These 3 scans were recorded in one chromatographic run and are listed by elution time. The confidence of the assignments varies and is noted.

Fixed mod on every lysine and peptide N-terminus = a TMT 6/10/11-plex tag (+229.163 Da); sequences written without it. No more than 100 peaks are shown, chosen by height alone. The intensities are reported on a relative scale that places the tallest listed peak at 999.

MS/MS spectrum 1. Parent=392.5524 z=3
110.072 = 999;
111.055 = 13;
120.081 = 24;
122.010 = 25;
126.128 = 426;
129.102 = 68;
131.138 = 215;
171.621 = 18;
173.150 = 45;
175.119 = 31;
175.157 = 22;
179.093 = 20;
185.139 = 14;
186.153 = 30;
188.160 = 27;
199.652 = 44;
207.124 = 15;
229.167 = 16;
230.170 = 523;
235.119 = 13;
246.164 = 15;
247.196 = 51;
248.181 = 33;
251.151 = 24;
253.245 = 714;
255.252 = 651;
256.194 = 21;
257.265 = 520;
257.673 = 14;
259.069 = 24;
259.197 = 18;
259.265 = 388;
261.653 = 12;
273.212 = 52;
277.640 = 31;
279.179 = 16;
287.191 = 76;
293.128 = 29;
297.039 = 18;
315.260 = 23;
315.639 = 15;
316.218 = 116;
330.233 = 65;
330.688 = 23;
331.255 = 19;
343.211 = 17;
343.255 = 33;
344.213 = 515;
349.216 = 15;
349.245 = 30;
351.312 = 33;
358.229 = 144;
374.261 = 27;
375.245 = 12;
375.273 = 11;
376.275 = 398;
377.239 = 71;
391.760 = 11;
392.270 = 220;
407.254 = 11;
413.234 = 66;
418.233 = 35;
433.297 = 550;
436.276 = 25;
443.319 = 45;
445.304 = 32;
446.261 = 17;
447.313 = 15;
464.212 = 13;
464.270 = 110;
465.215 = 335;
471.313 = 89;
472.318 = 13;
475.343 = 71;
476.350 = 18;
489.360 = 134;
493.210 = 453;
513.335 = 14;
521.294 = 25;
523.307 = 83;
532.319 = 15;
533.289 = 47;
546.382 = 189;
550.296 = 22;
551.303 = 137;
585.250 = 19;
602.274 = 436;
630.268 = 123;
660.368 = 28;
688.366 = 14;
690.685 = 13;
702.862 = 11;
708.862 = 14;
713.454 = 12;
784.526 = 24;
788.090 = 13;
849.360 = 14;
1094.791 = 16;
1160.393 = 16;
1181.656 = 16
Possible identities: unassigned

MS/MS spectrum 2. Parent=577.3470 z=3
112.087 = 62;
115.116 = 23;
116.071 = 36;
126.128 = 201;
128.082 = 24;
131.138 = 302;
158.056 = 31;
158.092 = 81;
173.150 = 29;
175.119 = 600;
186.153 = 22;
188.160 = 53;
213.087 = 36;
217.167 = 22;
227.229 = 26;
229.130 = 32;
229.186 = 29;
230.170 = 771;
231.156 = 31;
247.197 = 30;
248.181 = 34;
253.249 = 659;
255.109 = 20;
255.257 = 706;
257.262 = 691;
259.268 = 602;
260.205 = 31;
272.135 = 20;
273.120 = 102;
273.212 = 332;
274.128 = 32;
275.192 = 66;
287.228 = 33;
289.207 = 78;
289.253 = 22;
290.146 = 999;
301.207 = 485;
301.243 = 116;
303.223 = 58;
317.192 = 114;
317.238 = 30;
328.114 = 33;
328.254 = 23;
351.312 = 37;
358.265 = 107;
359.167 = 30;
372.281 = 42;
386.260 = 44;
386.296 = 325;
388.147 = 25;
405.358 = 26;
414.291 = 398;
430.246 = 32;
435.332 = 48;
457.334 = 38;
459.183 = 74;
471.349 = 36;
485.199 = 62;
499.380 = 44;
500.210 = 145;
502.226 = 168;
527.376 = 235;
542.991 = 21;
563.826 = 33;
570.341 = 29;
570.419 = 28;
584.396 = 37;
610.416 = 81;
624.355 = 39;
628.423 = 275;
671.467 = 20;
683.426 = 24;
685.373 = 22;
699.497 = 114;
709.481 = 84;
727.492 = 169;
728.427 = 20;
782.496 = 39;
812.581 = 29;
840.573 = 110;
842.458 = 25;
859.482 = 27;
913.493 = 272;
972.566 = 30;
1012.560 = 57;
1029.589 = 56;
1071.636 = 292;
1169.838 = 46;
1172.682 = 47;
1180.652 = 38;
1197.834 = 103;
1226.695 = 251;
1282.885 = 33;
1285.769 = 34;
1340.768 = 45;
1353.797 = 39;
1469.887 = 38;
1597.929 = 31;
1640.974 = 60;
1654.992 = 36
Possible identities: none found

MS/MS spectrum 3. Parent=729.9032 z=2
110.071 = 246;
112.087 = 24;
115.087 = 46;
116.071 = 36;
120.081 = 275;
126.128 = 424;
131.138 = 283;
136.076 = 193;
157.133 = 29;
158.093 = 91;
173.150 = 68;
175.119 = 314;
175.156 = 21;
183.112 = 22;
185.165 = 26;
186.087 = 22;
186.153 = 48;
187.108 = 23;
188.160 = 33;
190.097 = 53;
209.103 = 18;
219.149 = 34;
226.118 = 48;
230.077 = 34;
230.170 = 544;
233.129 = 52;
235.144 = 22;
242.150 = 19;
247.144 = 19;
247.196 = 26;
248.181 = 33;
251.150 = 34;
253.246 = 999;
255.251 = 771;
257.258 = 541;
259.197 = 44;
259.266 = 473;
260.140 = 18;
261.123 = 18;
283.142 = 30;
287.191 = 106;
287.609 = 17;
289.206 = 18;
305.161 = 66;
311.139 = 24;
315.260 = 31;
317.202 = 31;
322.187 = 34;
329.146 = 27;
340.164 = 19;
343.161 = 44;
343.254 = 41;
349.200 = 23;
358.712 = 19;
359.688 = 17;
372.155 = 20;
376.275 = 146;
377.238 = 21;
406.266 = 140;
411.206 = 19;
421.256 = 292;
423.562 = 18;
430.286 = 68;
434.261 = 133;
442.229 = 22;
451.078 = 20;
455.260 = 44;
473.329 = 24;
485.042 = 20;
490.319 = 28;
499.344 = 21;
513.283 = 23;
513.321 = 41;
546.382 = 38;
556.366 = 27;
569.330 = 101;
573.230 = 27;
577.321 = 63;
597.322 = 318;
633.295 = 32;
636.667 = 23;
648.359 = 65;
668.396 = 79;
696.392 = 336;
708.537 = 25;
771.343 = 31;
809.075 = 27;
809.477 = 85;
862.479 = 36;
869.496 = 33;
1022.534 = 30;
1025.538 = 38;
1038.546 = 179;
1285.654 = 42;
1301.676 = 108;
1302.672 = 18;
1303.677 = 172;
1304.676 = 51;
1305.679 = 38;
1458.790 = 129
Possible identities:
#1 GFYVLNDVFR, probability 95%
PTMs: only the fixed ones
Mass error: +3.3 ppm
Protein: Uncharacterized protein (KIW84_073440, A0A9D4VQ33)
Protein positions: 121-130
Species: Pisum sativum
Peaks accounted for: {"112.09": "imm(R-NH3)", "120.08": "imm(F)", "126.13": "reporter", "131.14": "reporter", "136.08": "imm(Y)", "158.09": "y1-NH3+", "175.12": "y1+", "230.17": "tag ion", "259.20": "a1+", "287.19": "b1+", "305.16": "y2-NH3+", "322.19": "y2+", "329.15": "internal NDV", "343.16": "internal LND", "406.27": "a2+", "421.26": "y3+", "434.26": "b2+", "442.23": "internal VLND", "569.33": "a3+", "597.32": "b3+", "633.30": "y5-NH3+", "668.40": "a4+", "696.39": "b4+", "809.48": "b5+", "862.48": "y7+", "1025.54": "y8+", "1038.55": "b7+", "1458.79": "prec+"}

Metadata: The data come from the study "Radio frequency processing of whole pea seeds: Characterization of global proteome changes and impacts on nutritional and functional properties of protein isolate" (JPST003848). This sample is of Lathyrus oleraceus subsp. oleraceus origin. Sample details: material: seed protein isolate. For digestion, trypsin was used. The spectra were recorded on Q Exactive.